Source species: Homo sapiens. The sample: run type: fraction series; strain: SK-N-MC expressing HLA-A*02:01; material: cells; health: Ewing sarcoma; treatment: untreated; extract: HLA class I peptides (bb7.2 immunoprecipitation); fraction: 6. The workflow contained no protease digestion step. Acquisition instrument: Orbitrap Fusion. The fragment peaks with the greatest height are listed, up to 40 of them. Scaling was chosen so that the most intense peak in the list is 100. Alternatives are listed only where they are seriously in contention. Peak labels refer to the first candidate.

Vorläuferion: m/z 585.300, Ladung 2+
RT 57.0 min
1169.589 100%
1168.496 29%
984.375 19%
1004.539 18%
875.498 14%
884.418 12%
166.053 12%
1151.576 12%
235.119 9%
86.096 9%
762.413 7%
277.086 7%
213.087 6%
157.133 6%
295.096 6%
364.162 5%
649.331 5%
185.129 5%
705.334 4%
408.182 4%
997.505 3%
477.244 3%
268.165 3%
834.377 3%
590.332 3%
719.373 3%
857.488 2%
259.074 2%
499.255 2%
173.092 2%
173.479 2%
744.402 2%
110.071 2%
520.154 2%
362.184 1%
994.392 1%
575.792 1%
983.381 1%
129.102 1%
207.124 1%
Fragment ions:
1169.589	p
1004.539	b9
875.498	b8
884.418	y7
166.053	y1
86.096	L/I immonium
762.413	b7
277.086	y2-H2O
295.096	y2
364.162	internal-PHE
649.331	b6
408.182	y3
997.505	y8
477.244	internal-LPHE
268.165	b3-H2O
590.332	internal-PHEIL
719.373	internal-PHEILE
857.488	b8-H2O
499.255	y8(2+)
173.092	b2
744.402	b7-H2O
110.071	H immonium
Proposed peptide: ATLPHEILEM[+15.9949] (prob. 99%)
Elemental formula: C51H84N12O17S
Calculated mass: 1168.5798 Da
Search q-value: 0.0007
Precursor neutral mass: 1168.585 Da
Residues whose order the peaks leave open: A1-T2, P4-E6